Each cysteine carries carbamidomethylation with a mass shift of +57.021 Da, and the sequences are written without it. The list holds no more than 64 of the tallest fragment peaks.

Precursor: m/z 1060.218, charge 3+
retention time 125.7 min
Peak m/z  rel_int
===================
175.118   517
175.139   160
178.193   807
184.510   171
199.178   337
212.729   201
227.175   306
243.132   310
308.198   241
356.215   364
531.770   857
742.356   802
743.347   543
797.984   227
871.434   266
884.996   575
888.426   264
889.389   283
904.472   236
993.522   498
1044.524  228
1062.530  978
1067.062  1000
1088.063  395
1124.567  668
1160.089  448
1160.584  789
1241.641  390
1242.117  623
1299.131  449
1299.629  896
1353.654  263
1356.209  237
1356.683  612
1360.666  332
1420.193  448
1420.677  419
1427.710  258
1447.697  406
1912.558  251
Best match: LLLELDYADFGCPATTTTATVPTTRPVVR
Probability correct: 90%
Chemical formula: C141H228N36O45S | Backbone bonds with an ion: 9 of 28 | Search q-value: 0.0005 | Protein match: Vasorin (VASN, Q6EMK4) | Location: 338-366 | Species: Homo sapiens | Order not shown by the fragments: E4-L5, D6-Y7, G11-C12, P13-V28
Interpreted peaks: 175.118 is y1 | 884.996 is y17^2 | 993.522 is y19^2 | 1067.062 is y20^2 | 1124.567 is y21^2 | 1160.089 is y22^2 | 1299.131 is y24^2 | 1420.193 is y26^2 | 227.175 is b2 | 199.178 is a2 | 356.215 is internal LLE | 1160.584 is y22^2 M+1 | 1299.629 is y24^2 M+1

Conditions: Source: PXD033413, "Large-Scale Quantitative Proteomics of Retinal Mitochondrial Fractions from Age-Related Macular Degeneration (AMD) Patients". The biological source of the sample is Homo sapiens. Experimental condition: material: retinal pigment epithelium, organelle-enriched fraction; clinical group: early AMD (Minnesota Grading System stage 2). Protein digestion was performed with trypsin. The peptides were measured on Orbitrap Fusion Lumos.